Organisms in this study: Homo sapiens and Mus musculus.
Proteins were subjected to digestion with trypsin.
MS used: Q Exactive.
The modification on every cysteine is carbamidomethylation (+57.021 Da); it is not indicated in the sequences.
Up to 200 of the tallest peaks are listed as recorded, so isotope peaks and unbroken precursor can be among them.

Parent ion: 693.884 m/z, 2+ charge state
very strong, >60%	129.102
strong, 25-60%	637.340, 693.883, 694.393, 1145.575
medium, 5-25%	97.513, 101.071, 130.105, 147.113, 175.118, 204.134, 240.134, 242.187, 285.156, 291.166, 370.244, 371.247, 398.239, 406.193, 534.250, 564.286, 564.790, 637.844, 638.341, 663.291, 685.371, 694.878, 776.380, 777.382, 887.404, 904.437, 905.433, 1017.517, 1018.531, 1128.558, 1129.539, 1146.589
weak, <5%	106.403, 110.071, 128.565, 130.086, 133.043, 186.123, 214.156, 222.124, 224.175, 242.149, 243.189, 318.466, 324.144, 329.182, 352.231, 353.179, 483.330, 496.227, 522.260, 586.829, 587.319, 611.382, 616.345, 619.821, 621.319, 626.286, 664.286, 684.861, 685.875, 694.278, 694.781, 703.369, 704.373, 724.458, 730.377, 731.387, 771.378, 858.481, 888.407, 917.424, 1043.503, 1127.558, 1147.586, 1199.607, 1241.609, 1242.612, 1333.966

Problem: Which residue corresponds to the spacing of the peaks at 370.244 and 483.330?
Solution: The peaks are 113.086 apart, matching leucine or isoleucine (L/I) with residue mass 113.084.

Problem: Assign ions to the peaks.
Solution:
- 147.113: y1
- 204.134: y2
- 291.166: y3
- 406.193: y4
- 534.250: y5
- 663.291: y6
- 776.380: y7
- 904.437: y8
- 1017.517: y9
- 1145.575: y10
- 637.340: y11^2+
- 242.187: b2
- 370.244: b3
- 483.330: b4
- 611.382: b5
- 129.102: y1-H2O
- 130.086: y1-NH3
- 186.123: y2-H2O
- 887.404: y8-NH3
- 1127.558: y10-H2O
- 1128.558: y10-NH3
- 564.286: y10-H2O^2+
- 224.175: b2-H2O
- 352.231: b3-H2O
- 685.371: parent-NH3^2+
- 693.883: parent^2+
- 214.156: internal-QI-CO
- 242.149: internal-QI
- 101.071: Imm-Q
- 130.105: y1-H2O isotope
- 243.189: b2 isotope
- 371.247: b3 isotope
- 564.790: y10-H2O^2+ isotope
- 637.844: y11^2+ isotope
- 638.341: y11^2+ 2nd isotope
- 685.875: parent-NH3^2+ isotope
- 777.382: y7 isotope
- 888.407: y8-NH3 isotope
- 905.433: y8 isotope

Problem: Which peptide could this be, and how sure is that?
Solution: IKQIQLEQDSGK, 99%

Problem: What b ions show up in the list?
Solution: b2, b3, b4 and b5.

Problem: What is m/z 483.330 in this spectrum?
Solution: The ion observed at m/z 483.330 is b4. It represents the first 4 residues (IKQI), charge 1+.

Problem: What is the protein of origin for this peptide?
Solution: Glutamyl-tRNA(Gln) amidotransferase subunit B, mitochondrial (GATB, O75879, Homo sapiens), residues 185 to 196 (not unique: other genes encoding it, 1).